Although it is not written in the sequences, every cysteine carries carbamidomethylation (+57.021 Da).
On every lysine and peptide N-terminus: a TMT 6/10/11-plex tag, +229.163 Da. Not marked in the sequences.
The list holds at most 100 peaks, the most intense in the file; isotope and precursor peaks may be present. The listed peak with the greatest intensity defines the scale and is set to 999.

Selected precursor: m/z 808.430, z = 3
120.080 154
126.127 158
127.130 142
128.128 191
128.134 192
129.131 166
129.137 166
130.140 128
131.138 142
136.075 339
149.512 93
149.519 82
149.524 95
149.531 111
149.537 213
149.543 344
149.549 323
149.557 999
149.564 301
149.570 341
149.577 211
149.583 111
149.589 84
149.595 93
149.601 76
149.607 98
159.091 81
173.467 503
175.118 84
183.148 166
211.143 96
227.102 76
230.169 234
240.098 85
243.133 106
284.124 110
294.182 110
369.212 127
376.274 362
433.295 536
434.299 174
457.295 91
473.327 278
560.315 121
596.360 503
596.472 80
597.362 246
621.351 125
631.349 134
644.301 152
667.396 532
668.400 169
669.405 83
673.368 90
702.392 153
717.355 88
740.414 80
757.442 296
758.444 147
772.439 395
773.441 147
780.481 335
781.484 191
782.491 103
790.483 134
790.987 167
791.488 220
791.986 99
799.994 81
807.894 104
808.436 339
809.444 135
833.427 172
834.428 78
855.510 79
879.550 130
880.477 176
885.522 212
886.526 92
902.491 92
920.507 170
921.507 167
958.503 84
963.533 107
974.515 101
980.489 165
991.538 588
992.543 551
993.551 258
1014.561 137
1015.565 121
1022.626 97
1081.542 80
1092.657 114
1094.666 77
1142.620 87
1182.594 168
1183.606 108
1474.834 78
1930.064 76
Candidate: VQESVLEQVTTFMAAGSLQR [0.90]
PTMs: only the fixed ones
Formula: C102[13C]4H176N27[15N]O34S
Monoisotopic mass: 2422.2729 Da
Backbone bonds with an ion: 14 of 19
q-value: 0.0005
Source protein: LAA1-like C-terminal TPR repeats domain-containing protein (CTHT_0027080, G0S6W2)
Stretches of unproven order: V1-Q2, E3-S4, G16-Q19
Peaks accounted for: 120.080 (imm. F); 126.127 (reporter); 127.130 (reporter); 128.128 (reporter); 128.134 (reporter); 129.131 (reporter); 129.137 (reporter); 130.140 (reporter); 131.138 (reporter); 175.118 (y1); 230.169 (whole tag); 457.295 (b2); 560.315 (y5); 631.349 (y6); 673.368 (b4); 702.392 (y7); 772.439 (b5); 773.441 (b5 isotope); 833.427 (y8); 834.428 (y8 isotope); 885.522 (b6); 886.526 (b6 isotope); 980.489 (y9); 1014.561 (b7); 1015.565 (b7 isotope); 1081.542 (y10); 1142.620 (b8); 1182.594 (y11); 1183.606 (y11 isotope)

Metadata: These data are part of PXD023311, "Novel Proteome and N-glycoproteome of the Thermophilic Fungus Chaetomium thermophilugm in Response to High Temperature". Species: Thermochaetoides thermophila. Conditions of this sample: strain: CGMCC 3.17990; material: mycelium; medium: CCM medium; time: 3 days growth; temperature: 30, 50 and 55 °C mixed in one TMT set; fraction: 2. Digestion protease: trypsin. The peptide ions were fragmented by HCD; the mass spectrometer was Q Exactive Plus.